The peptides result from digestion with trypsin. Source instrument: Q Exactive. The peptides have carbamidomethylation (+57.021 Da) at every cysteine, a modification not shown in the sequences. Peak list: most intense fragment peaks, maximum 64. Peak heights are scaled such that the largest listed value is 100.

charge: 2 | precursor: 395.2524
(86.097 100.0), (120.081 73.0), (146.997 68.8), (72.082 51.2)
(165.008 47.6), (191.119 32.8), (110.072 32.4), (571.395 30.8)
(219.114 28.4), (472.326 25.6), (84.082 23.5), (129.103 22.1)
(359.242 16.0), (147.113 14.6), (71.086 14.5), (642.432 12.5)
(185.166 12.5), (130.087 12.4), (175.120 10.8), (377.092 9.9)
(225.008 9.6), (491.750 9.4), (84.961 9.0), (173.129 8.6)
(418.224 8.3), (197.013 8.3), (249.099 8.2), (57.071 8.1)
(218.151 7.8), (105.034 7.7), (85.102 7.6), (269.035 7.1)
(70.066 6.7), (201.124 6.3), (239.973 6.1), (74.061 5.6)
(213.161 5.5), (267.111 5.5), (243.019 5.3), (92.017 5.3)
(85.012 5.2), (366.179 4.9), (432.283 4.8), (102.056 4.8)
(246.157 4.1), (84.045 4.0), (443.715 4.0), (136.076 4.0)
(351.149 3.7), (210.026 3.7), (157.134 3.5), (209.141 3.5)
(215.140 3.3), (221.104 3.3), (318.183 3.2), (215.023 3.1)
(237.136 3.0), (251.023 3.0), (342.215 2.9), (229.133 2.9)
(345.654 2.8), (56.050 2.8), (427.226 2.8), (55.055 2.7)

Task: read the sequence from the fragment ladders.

The uncharged mass of the precursor at m/z 395.2524 (2+) is 788.490 Da.

y series | from C-terminus | start H2O + H+ (19.018):
y1 175.120: +156.102 = R
y2 246.157: +71.037 = A
y3 359.242: +113.085 = L/I
y4 472.326: +113.084 = L/I
y5 571.395: +99.069 = V
y6 642.432: +71.037 = A
From the last y ion to the whole peptide (MH+): 147.07 = F

b series, N-terminal residue first, counted from a proton (1.007):
b2 219.114: +218.107 = a gap that fits A + F (order open)
b3 318.183: +99.069 = V

For the matched peptide, FAVLLAR, the calculated mass is 788.491 Da. Caveat: nothing in these steps tells L from I.

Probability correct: 0.99
Fragment ions: 72.082 = imm. V, 86.097 = imm. L/I, 120.081 = imm. F, 175.120 = y1, 185.166 = internal-VL-CO, 191.119 = a2, 213.161 = internal-VL, 219.114 = b2, 229.133 = y2-NH3, 246.157 = y2, 318.183 = b3, 342.215 = y3-NH3, 359.242 = y3, 472.326 = y4, 571.395 = y5, 642.432 = y6